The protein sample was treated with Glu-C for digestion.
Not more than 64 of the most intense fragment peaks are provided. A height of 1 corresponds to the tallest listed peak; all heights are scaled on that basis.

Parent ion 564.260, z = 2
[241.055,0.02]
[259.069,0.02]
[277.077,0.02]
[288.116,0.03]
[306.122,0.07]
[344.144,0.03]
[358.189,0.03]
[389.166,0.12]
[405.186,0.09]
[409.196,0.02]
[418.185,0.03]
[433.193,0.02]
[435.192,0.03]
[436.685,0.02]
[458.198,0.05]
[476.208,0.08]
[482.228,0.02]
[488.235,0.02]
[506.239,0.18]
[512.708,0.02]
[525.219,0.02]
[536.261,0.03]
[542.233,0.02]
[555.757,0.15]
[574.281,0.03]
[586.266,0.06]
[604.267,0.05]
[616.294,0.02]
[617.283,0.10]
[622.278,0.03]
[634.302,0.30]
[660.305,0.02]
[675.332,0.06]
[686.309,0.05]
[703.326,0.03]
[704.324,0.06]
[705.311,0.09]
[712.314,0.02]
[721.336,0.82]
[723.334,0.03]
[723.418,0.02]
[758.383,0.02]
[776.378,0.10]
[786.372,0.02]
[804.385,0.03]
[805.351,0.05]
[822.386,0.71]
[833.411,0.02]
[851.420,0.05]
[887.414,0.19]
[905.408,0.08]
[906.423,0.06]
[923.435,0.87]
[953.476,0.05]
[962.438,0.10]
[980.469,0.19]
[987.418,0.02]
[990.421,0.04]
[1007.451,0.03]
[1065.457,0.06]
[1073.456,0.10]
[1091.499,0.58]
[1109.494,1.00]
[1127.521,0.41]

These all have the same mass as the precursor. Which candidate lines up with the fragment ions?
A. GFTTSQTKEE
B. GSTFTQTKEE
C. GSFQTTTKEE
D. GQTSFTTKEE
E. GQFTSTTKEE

A - GFTTSQTKEE.

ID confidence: near certain
Identified fragments:
y4 506.239
y5 634.302
y6 721.336
y7 822.386
y8 923.435
b6 622.278
b7 723.334
b8 851.420
b9 980.469
y4-H2O 488.235
y5-H2O 616.294
y5-NH3 617.283
y6-H2O 703.326
y7-H2O 804.385
y7-NH3 805.351
y8-H2O 905.408
y8-NH3 906.423
b5-H2O 476.208
b6-H2O 604.267
b7-H2O 705.311
b8-H2O 833.411
b9-NH3²⁺ 482.228
precursor-NH3²⁺ 555.757
precursor 1127.521